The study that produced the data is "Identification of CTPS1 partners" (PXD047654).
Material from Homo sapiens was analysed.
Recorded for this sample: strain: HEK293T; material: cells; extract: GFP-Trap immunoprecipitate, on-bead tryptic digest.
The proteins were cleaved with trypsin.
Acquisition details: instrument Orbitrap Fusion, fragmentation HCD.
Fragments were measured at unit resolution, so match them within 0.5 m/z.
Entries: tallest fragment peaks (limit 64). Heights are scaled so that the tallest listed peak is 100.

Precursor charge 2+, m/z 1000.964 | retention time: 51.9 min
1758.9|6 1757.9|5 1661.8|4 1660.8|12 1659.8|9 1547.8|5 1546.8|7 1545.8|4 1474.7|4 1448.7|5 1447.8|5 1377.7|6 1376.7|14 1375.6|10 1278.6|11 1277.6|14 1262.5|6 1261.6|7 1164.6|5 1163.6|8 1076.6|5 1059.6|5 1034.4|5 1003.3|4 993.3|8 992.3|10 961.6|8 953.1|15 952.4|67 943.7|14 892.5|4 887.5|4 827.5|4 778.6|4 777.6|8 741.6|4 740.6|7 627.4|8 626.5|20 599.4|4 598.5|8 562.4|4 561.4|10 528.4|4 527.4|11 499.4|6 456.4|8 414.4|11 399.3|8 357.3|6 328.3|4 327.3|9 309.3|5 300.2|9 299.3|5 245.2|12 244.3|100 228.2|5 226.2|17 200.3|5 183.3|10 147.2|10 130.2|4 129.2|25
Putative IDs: {"KVVEAVNSDS[+79.9663]DSEFGIPK": 0.90}
PTMs: phosphorylation on S10
Theoretical neutral mass: 1999.9140 Da
Bond coverage: 15 of 17
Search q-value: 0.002
Source protein: DNA topoisomerase 2-beta (TOP2B, Q02880)
Location: 1515-1532
Organism: Homo sapiens
Order not shown by the fragments: K1-V2, S12-E13
What each peak is: {"y1-H2O+": 129.2, "y1+": 147.2, "a2+": 200.3, "y2-H2O+": 226.2, "b2+": 228.2, "y2+": 244.3, "a3+": 299.3, "b3-H2O+": 309.3, "b3+": 327.3, "y3+": 357.3, "y4+": 414.4, "b4+": 456.4, "a5+": 499.4, "b5+": 527.4, "b5+ 13C": 528.4, "y5+": 561.4, "y5+ 13C": 562.4, "a6+": 598.5, "b6+": 626.5, "b6+ 13C": 627.4, "b7+": 740.6, "b7+ 13C": 741.6, "y7+": 777.6, "y7+ 13C": 778.6, "b8+": 827.5, "y16++": 887.5, "y8+": 892.5, "prec-H3PO4++": 952.4, "y9-H3PO4+": 961.6, "prec-H2O++": 992.3, "y9+": 1059.6, "y10-H3PO4+": 1076.6, "y11-H3PO4+": 1163.6, "y11-H3PO4+ 13C": 1164.6, "y11+": 1261.6, "y11+ 13C": 1262.5, "y12-H3PO4+": 1277.6, "y12-H3PO4+ 13C": 1278.6, "y12+": 1375.6, "y13-H3PO4+": 1376.7, "y13-H3PO4+ 13C": 1377.7, "y14-H3PO4+": 1447.8, "y14-H3PO4+ 13C": 1448.7, "y13+": 1474.7, "y14+": 1545.8, "b15-H3PO4+": 1546.8, "b15-H3PO4+ 13C": 1547.8, "b16-H3PO4+": 1659.8, "b16+": 1757.9, "b16+ 13C": 1758.9}